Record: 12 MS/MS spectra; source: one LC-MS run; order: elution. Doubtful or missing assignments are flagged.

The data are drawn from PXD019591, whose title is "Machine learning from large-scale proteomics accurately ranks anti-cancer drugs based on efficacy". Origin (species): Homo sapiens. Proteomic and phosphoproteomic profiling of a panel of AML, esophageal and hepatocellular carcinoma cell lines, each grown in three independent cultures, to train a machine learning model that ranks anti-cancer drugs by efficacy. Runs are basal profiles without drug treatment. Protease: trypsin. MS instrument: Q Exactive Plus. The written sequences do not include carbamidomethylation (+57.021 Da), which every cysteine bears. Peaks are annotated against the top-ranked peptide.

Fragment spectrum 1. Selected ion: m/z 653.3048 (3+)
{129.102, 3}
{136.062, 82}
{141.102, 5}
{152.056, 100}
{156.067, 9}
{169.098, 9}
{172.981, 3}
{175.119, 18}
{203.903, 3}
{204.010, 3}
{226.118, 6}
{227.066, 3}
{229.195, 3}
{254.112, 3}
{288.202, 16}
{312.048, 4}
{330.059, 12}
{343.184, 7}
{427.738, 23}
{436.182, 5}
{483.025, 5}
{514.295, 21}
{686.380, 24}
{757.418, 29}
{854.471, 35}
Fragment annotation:
y1 175.119
y2 288.202
y4 514.295
y6 686.380
y7 757.418
y8 854.471
y8^2 427.738
Peptide matches:
1. GNKSPS(+79.97)PPDGSPAATPEIR: low
2. GNKS(+79.97)PSPPDGSPAATPEIR: very low
3. GNKSPSPPDGS(+79.97)PAATPEIR: very low
Same sequence; the site is what is uncertain.
Source protein: Myc box-dependent-interacting protein 1 (BIN1, O00499); Taxon: Homo sapiens

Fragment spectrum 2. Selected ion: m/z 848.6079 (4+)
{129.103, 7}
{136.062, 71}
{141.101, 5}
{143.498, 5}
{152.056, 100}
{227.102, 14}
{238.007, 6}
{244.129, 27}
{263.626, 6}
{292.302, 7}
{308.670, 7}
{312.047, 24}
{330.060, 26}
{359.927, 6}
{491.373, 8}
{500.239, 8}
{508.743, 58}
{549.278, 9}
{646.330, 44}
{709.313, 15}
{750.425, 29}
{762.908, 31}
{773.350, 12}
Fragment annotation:
y2 244.129
y5 549.278
y6 646.330
y10^2 508.743
y2-NH3 227.102
y8-NH3 773.350
y10-NH3^2 500.239
Peptide matches:
1. LEEGVASDEEAEEAQPGSGPS(+79.97)PEPEGSPPAHPQ: low
2. LEEGVASDEEAEEAQPGS(+79.97)GPSPEPEGSPPAHPQ: very low
3. LEEGVAS(+79.97)DEEAEEAQPGSGPSPEPEGSPPAHPQ: very low
Same sequence; the site is what is uncertain.

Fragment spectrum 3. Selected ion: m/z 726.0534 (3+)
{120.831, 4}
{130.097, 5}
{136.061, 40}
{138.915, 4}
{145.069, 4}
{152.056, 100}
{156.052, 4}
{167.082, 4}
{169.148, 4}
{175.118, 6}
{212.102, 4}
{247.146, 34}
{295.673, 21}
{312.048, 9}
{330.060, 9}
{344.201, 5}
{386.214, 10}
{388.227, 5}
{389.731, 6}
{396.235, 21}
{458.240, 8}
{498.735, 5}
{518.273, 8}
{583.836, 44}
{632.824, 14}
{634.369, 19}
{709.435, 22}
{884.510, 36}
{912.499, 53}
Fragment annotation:
y1 175.118
y3 386.214
y6 709.435
y11^2 632.824
b4 396.235
b5^2 247.146
b6^2 295.673
b7^2 344.201
b9 912.499
y7-H3PO4^2 389.731
y11-H3PO4^2 583.836
a9 884.510
internal PN 212.102
Peptide matches:
1. RAPAPPPPQPPPPS(+79.97)PLIPNR: high
Monoisotopic mass: 2175.1354 Da; Source protein: Protein cordon-bleu (COBL, O75128); Taxon: Homo sapiens

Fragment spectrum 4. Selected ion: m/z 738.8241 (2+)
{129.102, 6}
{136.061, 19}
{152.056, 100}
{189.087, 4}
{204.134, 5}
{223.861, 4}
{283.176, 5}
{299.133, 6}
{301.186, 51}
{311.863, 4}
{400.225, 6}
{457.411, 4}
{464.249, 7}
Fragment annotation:
y2 204.134
y3 301.186
y4 464.249
b2 189.087
y1-H2O 129.102
y3-H2O 283.176
b3-H2O 299.133
Peptide matches:
1. TSQLGDS(+79.97)PFYPGK: high
Monoisotopic mass: 1475.6334 Da; Source protein: Nuclear pore complex protein Nup153 (NUP153, P49790); Taxon: Homo sapiens

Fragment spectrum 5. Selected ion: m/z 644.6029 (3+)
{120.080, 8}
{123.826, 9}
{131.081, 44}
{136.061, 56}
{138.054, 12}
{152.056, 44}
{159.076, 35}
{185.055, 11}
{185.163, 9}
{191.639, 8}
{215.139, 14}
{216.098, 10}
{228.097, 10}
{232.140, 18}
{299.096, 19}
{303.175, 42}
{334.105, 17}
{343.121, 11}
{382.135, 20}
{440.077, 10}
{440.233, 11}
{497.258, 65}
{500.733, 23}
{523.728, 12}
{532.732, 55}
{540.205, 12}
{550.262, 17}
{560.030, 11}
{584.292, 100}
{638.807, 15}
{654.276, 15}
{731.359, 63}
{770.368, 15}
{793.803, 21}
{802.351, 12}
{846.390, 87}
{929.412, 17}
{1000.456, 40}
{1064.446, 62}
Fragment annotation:
y2 232.140
y3 303.175
y4 440.233
y5 497.258
y6 584.292
y7 731.359
y8 846.390
y10 1064.446
y10^2 532.732
y12^2 638.807
b2 159.076
y10-CH4SO 1000.456
y10-CH4SO^2 500.733
y10-H2O^2 523.728
b3-H3PO4 228.097
b4-H3PO4 343.121
b8-H3PO4 770.368
a2 131.081
internal TL 215.139
internal NT 216.098
internal AM(+15.99)D 334.105
imm(F) 120.080
Peptide matches:
1. SAS(+79.97)DNTLVAM(+15.99)DFSGHAGR: low
2. SASDNT(+79.97)LVAM(+15.99)DFSGHAGR: very low
3. S(+79.97)ASDNTLVAM(+15.99)DFSGHAGR: very low
Same sequence; the site is what is uncertain.
Source protein: Growth factor receptor-bound protein 7 (GRB7, Q14451); Taxon: Homo sapiens

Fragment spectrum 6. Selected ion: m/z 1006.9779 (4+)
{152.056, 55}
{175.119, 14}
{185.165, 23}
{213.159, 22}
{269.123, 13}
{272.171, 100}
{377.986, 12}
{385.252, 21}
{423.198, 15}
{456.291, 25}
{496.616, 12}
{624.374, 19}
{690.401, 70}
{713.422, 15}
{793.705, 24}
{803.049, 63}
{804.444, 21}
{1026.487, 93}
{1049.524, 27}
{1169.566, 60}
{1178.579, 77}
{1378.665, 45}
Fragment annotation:
y1 175.119
y2 272.171
y3 385.252
y4 456.291
y6 690.401
y7 804.444
y9 1049.524
y10 1178.579
y12 1378.665
y19^2 1026.487
b2 213.159
b8 713.422
b7-H2O 624.374
a2 185.165
internal PGN 269.123
Peptide matches:
1. IVVGSSVAPGNTAPS(+79.97)PSSPTSPTSDATTSLEMNNPHAIPR: very low
2. IVVGSSVAPGNTAPSPSS(+79.97)PTSPTSDATTSLEMNNPHAIPR: very low
3. IVVGSSVAPGNTAPSPSSPTS(+79.97)PTSDATTSLEMNNPHAIPR: very low
4. IVVGSSVAPGNTAPSPS(+79.97)SPTSPTSDATTSLEMNNPHAIPR: very low
Same sequence; the site is what is uncertain.

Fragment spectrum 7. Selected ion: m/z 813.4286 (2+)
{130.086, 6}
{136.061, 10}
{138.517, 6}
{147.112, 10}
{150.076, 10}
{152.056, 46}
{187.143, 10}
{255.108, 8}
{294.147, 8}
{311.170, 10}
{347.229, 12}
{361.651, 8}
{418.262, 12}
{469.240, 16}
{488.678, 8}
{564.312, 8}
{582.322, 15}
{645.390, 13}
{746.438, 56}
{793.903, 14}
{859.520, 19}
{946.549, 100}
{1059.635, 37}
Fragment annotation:
y1 147.112
y3 347.229
y4 418.262
y6 645.390
y7 746.438
y8 859.520
y9 946.549
y10 1059.635
y1-NH3 130.086
b5-H3PO4 469.240
b6-H3PO4 582.322
a2 187.143
Peptide matches:
1. LTGS(+79.97)QLSITQVASIK: low
2. LT(+79.97)GSQLSITQVASIK: low
Same sequence; the site is what is uncertain.
Source protein: Ras GTPase-activating protein nGAP (RASAL2, Q9UJF2); Taxon: Homo sapiens

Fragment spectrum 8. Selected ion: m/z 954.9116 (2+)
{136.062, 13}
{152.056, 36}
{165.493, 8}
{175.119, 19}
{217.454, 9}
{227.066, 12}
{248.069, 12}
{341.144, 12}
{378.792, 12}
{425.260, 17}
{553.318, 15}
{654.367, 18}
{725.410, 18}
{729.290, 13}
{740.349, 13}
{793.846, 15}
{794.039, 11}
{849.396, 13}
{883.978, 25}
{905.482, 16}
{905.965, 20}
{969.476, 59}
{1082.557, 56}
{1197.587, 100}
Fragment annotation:
y1 175.119
y3 425.260
y4 553.318
y5 654.367
y6 725.410
y8 969.476
y9 1082.557
y10 1197.587
y15-H3PO4^2 849.396
b7-H3PO4 729.290
Peptide matches:
1. (+42.01)-AS(+79.97)CASIDIEDATQHLR: moderate
2. (+42.01)-ASCAS(+79.97)IDIEDATQHLR: very low
Same sequence; the site is what is uncertain.
Source protein: Enhancer of mRNA-decapping protein 4 (EDC4, Q6P2E9); Taxon: Homo sapiens

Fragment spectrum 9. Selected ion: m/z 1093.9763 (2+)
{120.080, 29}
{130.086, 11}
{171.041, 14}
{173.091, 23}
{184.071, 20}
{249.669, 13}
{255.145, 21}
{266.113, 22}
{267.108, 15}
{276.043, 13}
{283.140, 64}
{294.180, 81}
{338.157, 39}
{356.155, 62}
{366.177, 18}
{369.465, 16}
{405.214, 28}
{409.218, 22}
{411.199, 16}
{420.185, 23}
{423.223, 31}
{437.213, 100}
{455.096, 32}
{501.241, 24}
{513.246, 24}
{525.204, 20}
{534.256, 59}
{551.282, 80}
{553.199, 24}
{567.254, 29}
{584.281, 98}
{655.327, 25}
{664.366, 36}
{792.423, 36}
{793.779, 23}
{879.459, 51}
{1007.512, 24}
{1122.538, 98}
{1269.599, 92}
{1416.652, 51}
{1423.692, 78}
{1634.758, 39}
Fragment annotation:
y2 294.180
y3 423.223
y4 551.282
y5 664.366
y6 792.423
y7 879.459
y8 1007.512
y9 1122.538
y10 1269.599
y11 1416.652
y13 1634.758
b2 173.091
b5 553.199
y1-NH3 130.086
y3-H2O 405.214
y4-NH3 534.256
b4-H3PO4 356.155
a5 525.204
imm(F) 120.080
Peptide matches:
1. ATS(+79.97)NVFAM(+15.99)FDQSQIQEFK: high
Monoisotopic mass: 2185.9391 Da

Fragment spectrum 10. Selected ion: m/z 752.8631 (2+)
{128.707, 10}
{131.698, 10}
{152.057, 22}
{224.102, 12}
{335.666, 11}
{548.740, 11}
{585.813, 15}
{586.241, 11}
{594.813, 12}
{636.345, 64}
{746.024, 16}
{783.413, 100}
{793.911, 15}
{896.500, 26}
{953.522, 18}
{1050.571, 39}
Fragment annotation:
y6 636.345
y7 783.413
y8 896.500
y9 953.522
y10 1050.571
Peptide matches:
1. LSSS(+79.97)PGLFGAFSVR: low
2. LS(+79.97)SSPGLFGAFSVR: very low
3. LSS(+79.97)SPGLFGAFSVR: very low
Same sequence; the site is what is uncertain.
Source protein: Regulation of nuclear pre-mRNA domain-containing protein 2 (RPRD2, Q5VT52); Taxon: Homo sapiens

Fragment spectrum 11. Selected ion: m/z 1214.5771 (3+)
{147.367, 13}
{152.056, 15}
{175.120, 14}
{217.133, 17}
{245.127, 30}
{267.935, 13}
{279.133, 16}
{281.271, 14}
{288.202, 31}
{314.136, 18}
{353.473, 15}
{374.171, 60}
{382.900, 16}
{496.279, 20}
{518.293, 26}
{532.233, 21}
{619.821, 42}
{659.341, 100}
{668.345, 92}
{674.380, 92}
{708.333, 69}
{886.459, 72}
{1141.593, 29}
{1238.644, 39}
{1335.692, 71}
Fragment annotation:
y1 175.120
y2 288.202
y4 518.293
y6 674.380
y8 886.459
y11 1141.593
y12 1238.644
y12^2 619.821
y13 1335.692
y13^2 668.345
y13-H2O^2 659.341
b5-NH3 496.279
internal PF-CO 217.133
internal PF 245.127
internal PES 314.136
internal PFE 374.171
Peptide matches:
1. QVVSVVQDEEVGLPFEAS(+79.97)PESPPPASPDGVTEIR: low
2. QVVSVVQDEEVGLPFEASPES(+79.97)PPPASPDGVTEIR: very low
Same sequence; the site is what is uncertain.

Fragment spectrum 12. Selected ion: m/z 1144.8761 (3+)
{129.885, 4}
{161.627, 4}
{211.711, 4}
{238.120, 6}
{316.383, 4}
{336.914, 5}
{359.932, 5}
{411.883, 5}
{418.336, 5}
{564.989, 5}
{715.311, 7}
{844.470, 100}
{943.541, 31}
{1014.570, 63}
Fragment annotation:
y8 844.470
y9 943.541
y10 1014.570
b7 715.311
Peptide matches:
1. SCSPSPVS(+79.97)PQVQPQAADTISDSVAVPASLLGMR: very low
2. SCSPSPVSPQVQPQAADTIS(+79.97)DSVAVPASLLGMR: very low
3. SCSPSPVSPQVQPQAADTISDS(+79.97)VAVPASLLGMR: very low
4. SCSPS(+79.97)PVSPQVQPQAADTISDSVAVPASLLGMR: very low
Same sequence; the site is what is uncertain.